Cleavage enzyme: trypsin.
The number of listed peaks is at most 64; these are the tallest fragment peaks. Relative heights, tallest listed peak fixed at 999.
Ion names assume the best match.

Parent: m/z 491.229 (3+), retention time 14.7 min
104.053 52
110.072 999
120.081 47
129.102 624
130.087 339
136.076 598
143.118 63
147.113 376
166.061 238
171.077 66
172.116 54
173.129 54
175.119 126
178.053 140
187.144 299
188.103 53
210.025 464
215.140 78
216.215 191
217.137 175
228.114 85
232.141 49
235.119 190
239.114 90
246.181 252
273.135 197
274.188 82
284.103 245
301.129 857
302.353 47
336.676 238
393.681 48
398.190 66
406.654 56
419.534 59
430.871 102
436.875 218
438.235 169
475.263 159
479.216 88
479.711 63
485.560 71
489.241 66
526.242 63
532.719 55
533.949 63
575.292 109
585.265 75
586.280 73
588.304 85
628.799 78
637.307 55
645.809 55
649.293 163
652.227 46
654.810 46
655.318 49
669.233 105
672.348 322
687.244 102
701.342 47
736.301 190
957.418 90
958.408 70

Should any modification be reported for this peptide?
Yep: carbamidomethylation on C9.

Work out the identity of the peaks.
{"147.11": "y1 +K", "246.18": "y2 +V", "649.29": "y5 +NC[Carbamidomethyl]E", "393.68": "y6²⁺ +H", "957.42": "y8 +NG", "479.22": "y8²⁺", "586.28": "y10²⁺ +TI", "654.81": "y11²⁺ +H", "436.88": "y11³⁺", "301.13": "b2 +YH", "129.10": "y1-H2O", "130.09": "y1-NH3", "645.81": "y11-H2O²⁺", "273.14": "a2", "187.14": "internal TI-CO", "215.14": "internal TI", "239.11": "internal HT", "110.07": "immonium H", "136.08": "immonium Y"}

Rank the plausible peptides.
YHTINGHNC[Carbamidomethyl]EVK
ID confidence: confident